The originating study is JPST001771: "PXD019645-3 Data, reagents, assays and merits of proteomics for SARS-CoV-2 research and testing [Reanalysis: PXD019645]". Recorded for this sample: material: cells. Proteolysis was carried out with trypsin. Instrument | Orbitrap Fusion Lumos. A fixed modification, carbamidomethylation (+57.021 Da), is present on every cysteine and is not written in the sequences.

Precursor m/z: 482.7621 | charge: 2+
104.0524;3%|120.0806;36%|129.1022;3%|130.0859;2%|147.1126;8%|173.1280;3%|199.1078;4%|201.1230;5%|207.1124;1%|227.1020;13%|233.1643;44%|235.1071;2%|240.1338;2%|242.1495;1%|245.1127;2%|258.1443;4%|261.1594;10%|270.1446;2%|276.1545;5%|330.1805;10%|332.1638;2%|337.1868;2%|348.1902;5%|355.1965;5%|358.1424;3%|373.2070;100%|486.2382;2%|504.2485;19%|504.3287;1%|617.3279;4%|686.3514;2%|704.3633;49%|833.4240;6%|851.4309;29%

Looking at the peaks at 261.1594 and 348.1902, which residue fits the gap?
Difference 87.0308, in line with serine (S) (residue mass 87.0320).

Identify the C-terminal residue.
Lysine, written K.

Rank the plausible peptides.
IFSLMPEK
P(correct): 99%
Lower-ranked matches: none found

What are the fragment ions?
- 104.05: imm(M)
- 120.08: imm(F)
- 129.10: y1-H2O
- 130.09: y1-NH3
- 147.11: y1
- 173.13: internal-SL-CO
- 199.11: internal-PE-CO
- 201.12: internal-SL
- 207.11: internal-FS-CO
- 227.10: internal-PE
- 233.16: a2
- 235.11: internal-FS
- 258.14: y2-H2O
- 261.16: b2
- 276.15: y2
- 330.18: b3-H2O
- 332.16: internal-SLM
- 348.19: b3
- 355.20: y3-H2O
- 358.14: internal-MPE
- 373.21: y3
- 486.24: y4-H2O
- 504.25: y4
- 617.33: y5
- 686.35: y6-H2O
- 704.36: y6
- 833.42: y7-H2O
- 851.43: y7